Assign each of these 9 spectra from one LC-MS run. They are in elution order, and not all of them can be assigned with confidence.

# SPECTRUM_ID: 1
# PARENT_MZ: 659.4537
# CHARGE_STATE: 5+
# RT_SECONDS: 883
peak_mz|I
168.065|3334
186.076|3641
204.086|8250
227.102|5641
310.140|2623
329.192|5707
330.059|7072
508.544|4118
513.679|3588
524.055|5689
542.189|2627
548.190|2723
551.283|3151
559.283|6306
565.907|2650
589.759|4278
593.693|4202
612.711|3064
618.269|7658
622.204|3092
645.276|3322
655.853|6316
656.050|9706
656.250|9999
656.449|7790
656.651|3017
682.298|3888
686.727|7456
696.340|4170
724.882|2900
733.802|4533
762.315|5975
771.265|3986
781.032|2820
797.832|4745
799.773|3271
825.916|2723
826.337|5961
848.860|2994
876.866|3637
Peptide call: C[Carbamidomethyl]SC[Carbamidomethyl]HGHSEAC[Carbamidomethyl]EPETGAC[Carbamidomethyl]QGC[Carbamidomethyl]QH[Carbamidomethyl]HTEGPR (very low) / C[Carbamidomethyl]SC[Carbamidomethyl]HGH[Carbamidomethyl]SEAC[Carbamidomethyl]EPETGAC[Carbamidomethyl]QGC[Carbamidomethyl]QHHTEGPR (very low) / C[Carbamidomethyl]SC[Carbamidomethyl]H[Carbamidomethyl]GHSEAC[Carbamidomethyl]EPETGAC[Carbamidomethyl]QGC[Carbamidomethyl]QHHTEGPR (very low)
Too few site-determining ions to place the modification firmly.
Fragment ions under the best match: 227.102 internal EP, 329.192 y3, 508.544 y12^3, 513.679 b9^2, 548.190 b14^3, 559.283 y5, 589.759 y9^2, 593.693 b10^2, 618.269 y10^2, 655.853 p-H2O^5, 656.050 p-NH3^5, 656.250 p-NH3^5 isotope, 656.449 p-NH3^5 2nd isotope, 656.651 p-NH3^5 3rd isotope, 682.298 y11^2, 696.340 y6, 762.315 y12^2, 771.265 b13^2, 797.832 y13^2, 826.337 y14^2, 876.866 y15^2

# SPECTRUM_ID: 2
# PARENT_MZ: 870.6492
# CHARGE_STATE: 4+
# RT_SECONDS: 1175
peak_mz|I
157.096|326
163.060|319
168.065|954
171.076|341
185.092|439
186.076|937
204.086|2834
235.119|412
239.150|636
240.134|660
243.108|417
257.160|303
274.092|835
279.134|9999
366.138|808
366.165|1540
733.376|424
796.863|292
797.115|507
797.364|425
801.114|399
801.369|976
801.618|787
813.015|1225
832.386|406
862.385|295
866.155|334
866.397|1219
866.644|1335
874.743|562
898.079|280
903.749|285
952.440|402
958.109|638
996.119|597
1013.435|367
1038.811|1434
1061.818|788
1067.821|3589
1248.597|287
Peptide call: KQPHGGQQKPSYGSGYQSHQGQQQSYNQSPY (fairly high)
Error: +0.1 ppm
Residues whose order the peaks leave open: K1-Q2, P3-Q7, Q8-Q24, P30-Y31
Fragment ions: 157.096 internal PS-CO, 185.092 internal PS, 235.119 internal PH, 239.150 b2-H2O, 240.134 b2-NH3, 243.108 internal NQ, 257.160 b2, 279.134 y2, 366.165 y3, 733.376 b7, 866.155 p-H2O^4, 866.397 p-NH3^4, 866.644 p-NH3^4 isotope, 874.743 b24^3, 903.749 b25^3, 958.109 b26^3, 996.119 b27^3, 1038.811 b28^3, 1067.821 b29^3

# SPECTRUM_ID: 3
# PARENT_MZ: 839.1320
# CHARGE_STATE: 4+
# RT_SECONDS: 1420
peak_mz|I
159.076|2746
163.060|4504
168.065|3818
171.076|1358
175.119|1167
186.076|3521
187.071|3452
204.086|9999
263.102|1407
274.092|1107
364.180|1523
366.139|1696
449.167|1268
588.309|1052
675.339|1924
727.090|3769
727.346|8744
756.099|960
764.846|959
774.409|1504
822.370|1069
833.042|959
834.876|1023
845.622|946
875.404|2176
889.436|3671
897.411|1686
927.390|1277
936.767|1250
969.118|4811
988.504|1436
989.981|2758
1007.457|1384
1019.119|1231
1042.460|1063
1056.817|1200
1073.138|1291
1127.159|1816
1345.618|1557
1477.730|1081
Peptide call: GEFDPGQDTYQHPPKDSSGQH[Carbamidomethyl]VDVSPTSQR (very low) / GEFDPGQDTYQHPPK[Carbamidomethyl]DSSGQHVDVSPTSQR (very low)
Too few site-determining ions to place the modification firmly.
Fragment ions under the best match: 159.076 a2, 175.119 y1, 187.071 b2, 449.167 b4, 588.309 y5, 675.339 y6, 774.409 y7, 834.876 p-NH3^4, 889.436 y8, 936.767 y25^3, 969.118 y26^3, 988.504 y9, 989.981 y18^2, 1007.457 y27^3

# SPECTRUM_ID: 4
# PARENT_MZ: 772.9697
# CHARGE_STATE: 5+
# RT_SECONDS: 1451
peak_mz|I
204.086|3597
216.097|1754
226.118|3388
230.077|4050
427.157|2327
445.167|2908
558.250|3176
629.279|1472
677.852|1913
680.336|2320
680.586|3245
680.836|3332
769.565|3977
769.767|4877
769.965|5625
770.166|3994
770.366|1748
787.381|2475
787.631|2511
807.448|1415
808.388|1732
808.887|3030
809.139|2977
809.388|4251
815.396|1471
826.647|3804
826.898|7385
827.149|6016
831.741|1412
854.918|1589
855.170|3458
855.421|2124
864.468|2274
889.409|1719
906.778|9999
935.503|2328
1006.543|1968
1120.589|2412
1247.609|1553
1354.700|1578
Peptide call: N[Deamidated]NSQIASGQNQPQAAAGSHQLSMGQPHNAAGPSPHTLR (low) / NN[Deamidated]SQIASGQNQPQAAAGSHQLSMGQPHNAAGPSPHTLR (low)
Too few site-determining ions to place the modification firmly.
Fragment ions under the best match: 216.097 internal SQ, 226.118 internal QP, 230.077 b2, 427.157 b4-H2O, 445.167 b4, 558.250 b5, 677.852 y13^2, 769.565 p-NH3^5, 769.767 p-NH3^5 isotope, 769.965 p-NH3^5 2nd isotope, 770.166 p-NH3^5 3rd isotope, 807.448 y7, 826.898 y16-H2O^2, 831.741 y25^3, 864.468 y8, 906.778 y27^3, 935.503 y9, 1006.543 y10, 1120.589 y11, 1354.700 y13

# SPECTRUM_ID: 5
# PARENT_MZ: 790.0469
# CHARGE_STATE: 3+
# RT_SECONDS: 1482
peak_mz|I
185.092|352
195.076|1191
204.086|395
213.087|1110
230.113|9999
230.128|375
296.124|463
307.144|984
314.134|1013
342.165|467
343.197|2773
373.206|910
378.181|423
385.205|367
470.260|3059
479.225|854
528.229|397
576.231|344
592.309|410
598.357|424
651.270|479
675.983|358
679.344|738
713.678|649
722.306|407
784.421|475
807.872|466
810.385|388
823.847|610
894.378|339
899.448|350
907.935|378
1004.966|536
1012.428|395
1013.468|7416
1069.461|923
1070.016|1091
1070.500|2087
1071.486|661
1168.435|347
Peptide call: TQIPDTVN[Deamidated]GGNSGNLDGEKPPEK (medium) / TQIPDTVNGGN[Deamidated]SGNLDGEKPPEK (very low)
Too few site-determining ions to place the modification firmly.
Fragment ions under the best match: 213.087 b2-NH3, 230.113 b2, 296.124 internal PDT-H2O, 314.134 internal PDT, 343.197 b3, 373.206 y3, 470.260 y4, 528.229 internal PDTVN[Deamidated], 592.309 y11^2, 598.357 y5, 675.983 y20^3, 713.678 y21^3, 784.421 y7, 899.448 y8, 1004.966 y20-NH3^2, 1013.468 y20^2, 1070.016 y21^2

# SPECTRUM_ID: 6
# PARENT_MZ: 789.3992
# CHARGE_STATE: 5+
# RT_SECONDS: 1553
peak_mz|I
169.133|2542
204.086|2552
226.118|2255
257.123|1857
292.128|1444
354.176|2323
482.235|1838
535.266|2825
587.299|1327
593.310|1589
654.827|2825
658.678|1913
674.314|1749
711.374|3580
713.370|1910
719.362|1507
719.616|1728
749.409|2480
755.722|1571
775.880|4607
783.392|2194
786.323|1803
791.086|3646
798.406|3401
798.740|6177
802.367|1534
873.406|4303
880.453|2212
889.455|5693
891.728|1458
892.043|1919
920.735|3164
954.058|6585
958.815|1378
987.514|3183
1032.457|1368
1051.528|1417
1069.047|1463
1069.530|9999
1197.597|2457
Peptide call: RPLEQQQPH[Carbamidomethyl]HIPTSAPVYQQPQQQPVAQSYGGYK (very low) / RPLEQQQPHH[Carbamidomethyl]IPTSAPVYQQPQQQPVAQSYGGYK (very low)
Too few site-determining ions to place the modification firmly.
Fragment ions under the best match: 226.118 internal QP, 257.123 internal QQ, 292.128 internal YQ, 354.176 internal QQP, 482.235 internal QQQP, 535.266 y10^2, 593.310 b15^3, 654.827 b10^2, 658.678 b17^3, 674.314 y6, 711.374 b11^2, 755.722 b19^3, 775.880 y14^2, 798.406 b20^3, 798.740 b20^3 isotope, 802.367 y7, 873.406 y8, 880.453 b7, 889.455 b15^2, 958.815 b24^3, 987.514 b17^2, 1051.528 y10-H2O, 1069.047 b18^2, 1069.530 y10, 1197.597 y11

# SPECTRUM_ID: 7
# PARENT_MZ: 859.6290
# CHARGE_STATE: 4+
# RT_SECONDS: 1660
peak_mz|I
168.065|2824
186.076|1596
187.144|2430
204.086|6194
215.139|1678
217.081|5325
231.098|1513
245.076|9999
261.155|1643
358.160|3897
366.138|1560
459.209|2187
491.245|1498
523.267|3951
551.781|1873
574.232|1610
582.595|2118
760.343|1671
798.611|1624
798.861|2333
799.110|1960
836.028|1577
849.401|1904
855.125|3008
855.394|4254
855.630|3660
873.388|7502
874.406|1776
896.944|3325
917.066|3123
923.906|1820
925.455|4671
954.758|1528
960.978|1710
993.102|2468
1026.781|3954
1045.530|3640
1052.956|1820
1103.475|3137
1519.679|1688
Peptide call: DELTDLDQSNVTEETPEGEEH[Carbamidomethyl]HPVADTENK (very low) / DELTDLDQSNVTEETPEGEEHH[Carbamidomethyl]PVADTENK (very low) / DELTDLDQSNVTEETPEGE[Carbamidomethyl]EHHPVADTENK (very low) / DELTDLDQSNVTEETPEGEE[Carbamidomethyl]HHPVADTENK (very low)
Too few site-determining ions to place the modification firmly.
Fragment ions under the best match: 187.144 internal LT-CO, 215.139 internal LT, 217.081 a2, 231.098 internal TE, 245.076 b2, 261.155 y2, 358.160 b3, 459.209 b4, 491.245 y4, 574.232 b5, 582.595 y15^3, 760.343 y13^2, 798.611 y28^4, 798.861 y28^4 isotope, 799.110 y28^4 2nd isotope, 836.028 y22^3, 855.125 p-H2O^4, 873.388 y15^2, 917.066 y24^3, 923.906 y16^2, 954.758 y25^3, 993.102 y26^3, 1026.781 y27^3, 1052.956 y18^2, 1103.475 y19^2, 1519.679 y13

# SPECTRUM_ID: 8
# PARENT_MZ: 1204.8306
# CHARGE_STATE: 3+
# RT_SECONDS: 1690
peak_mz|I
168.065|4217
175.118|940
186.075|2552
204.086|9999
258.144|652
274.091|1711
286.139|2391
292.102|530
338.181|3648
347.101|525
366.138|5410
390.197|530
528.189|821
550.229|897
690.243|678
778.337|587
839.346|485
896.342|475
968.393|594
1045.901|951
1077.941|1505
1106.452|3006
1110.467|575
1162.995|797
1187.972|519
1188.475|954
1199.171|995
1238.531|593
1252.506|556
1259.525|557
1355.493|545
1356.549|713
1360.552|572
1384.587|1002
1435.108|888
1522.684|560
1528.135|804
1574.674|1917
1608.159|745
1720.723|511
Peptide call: AESC[Carbamidomethyl]TPSYTLQGQVSSGTSSTQC[Carbamidomethyl]C[Carbamidomethyl]QEDLC[Carbamidomethyl]NEK (fairly high)
Error: -1.6 ppm
Residues whose order the peaks leave open: A1-Y8, T9-L10, G12-V14, S15-Q22, C23-E26, D27-L28, N30-K32
Fragment ions: 258.144 y2-H2O, 390.197 y3, 550.229 y4, 778.337 y6, 896.342 b8, 1045.901 y18^2, 1110.467 b10, 1187.972 y21^2, 1188.475 y21^2 isotope, 1238.531 b11, 1355.493 y10, 1522.684 b14, 1574.674 y28-NH3^2

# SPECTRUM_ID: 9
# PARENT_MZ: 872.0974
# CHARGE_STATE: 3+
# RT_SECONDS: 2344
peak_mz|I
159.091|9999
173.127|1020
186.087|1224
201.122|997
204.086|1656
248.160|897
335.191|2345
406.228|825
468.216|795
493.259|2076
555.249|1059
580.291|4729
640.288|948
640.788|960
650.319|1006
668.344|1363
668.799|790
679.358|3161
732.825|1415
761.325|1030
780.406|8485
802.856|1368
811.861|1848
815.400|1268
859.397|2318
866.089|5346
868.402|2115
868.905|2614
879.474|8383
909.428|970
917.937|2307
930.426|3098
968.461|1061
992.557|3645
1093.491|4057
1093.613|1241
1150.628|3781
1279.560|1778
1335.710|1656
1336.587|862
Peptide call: RDTAM[Oxidation]FFAHWGQGTLVTVSSASTK (fairly high)
Error: +2.2 ppm
Residues whose order the peaks leave open: R1-H9, T23-K24
Fragment ions: 159.091 immonium W, 173.127 internal VT-CO, 186.087 internal GQ, 201.122 internal VT, 248.160 y2, 335.191 y3, 406.228 y4, 493.259 y5, 580.291 y6, 640.288 b10^2, 640.788 b10^2 isotope, 668.799 b11^2, 679.358 y7, 732.825 b12^2, 761.325 b13^2, 780.406 y8, 802.856 b14-H2O^2, 811.861 b14^2, 859.397 b15-H2O^2, 866.089 p-H2O^3, 868.402 b15^2, 868.905 b15^2 isotope, 879.474 y9, 909.428 b16-NH3^2, 917.937 b16^2, 968.461 b17^2, 992.557 y10, 1093.491 b9, 1093.613 y11, 1150.628 y12, 1279.560 b10, 1335.710 y14, 1336.587 b11

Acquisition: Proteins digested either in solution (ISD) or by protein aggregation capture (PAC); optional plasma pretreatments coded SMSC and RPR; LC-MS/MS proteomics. The sample was digested using trypsin. Fragmentation: HCD.